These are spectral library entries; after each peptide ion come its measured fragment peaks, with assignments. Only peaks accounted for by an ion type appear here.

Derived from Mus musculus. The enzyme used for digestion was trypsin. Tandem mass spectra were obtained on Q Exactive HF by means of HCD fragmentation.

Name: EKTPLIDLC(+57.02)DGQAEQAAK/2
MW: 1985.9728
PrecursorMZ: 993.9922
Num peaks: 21
147.112 16 y1
183.149 64 internal-PL-CO
211.144 95 internal-PL
218.150 19 y2
240.133 100 b2-H2O
258.144 77 b2
289.184 25 y3
324.227 21 internal-PLI
341.181 24 b3-H2O
359.191 63 b3
417.245 24 y4
439.253 24 internal-PLID
546.290 20 y5
617.323 21 y6
802.405 60 y8
814.896 21 y15++
917.430 30 y9
1077.459 75 y10
1305.570 94 y12
1418.664 25 y13
1628.796 24 y15
P(correct): 0.99